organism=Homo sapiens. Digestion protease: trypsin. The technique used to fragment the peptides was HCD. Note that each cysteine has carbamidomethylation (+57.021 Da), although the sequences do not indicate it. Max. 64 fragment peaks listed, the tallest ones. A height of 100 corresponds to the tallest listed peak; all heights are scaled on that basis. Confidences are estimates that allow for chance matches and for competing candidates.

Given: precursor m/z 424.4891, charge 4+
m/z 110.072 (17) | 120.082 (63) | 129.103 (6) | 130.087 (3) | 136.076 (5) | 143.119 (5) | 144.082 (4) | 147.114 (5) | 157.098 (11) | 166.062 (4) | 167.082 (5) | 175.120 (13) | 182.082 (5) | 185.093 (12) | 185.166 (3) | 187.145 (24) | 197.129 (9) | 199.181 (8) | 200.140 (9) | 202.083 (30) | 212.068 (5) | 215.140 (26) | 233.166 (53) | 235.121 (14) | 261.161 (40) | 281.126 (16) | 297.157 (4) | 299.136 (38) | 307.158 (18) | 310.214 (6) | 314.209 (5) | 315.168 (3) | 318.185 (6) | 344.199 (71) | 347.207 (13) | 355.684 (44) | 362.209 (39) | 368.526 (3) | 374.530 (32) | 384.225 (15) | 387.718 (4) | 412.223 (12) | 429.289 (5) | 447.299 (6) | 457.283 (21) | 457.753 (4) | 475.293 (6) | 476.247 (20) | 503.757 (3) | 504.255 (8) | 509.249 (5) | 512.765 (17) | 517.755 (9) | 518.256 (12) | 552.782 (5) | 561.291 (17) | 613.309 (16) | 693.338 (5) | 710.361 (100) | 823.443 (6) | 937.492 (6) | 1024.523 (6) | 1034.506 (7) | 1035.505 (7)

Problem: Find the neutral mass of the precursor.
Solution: The value is 1693.927 Da, the product of (m/z − 1.00728) and 4.

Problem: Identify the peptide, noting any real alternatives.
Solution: FITLVPSNLPHEATR
Posterior probability: 99%
Other candidates: none in contention

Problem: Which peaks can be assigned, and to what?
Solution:
y1	175.120
y3	347.207
y4	476.247
y5	613.309
y5++	307.158
y6	710.361
y6++	355.684
y7	823.443
y7++	412.223
y8	937.492
y9	1024.523
y9++	512.765
y10++	561.291
y10+++	374.530
y14++++	387.718
b2	261.161
b3	362.209
b4	475.293
y6-NH3	693.338
y9-H2O++	503.757
y9-NH3++	504.255
y10-NH3++	552.782
b3-H2O	344.199
b4-H2O	457.283
a2	233.166
a4	447.299
int(PS-CO)	157.098
int(PS-H2O)	167.082
int(PS)	185.093
int(IT-CO)	187.145
int(VP)	197.129
int(SN)	202.083
int(IT)	215.140
int(PH)	235.121
int(PSN-H2O)	281.126
int(SNL-H2O)	297.157
int(PSN)	299.136
int(LVP)	310.214
int(TLV)	314.209
int(SNL)	315.168
immonium H	110.072
immonium F	120.082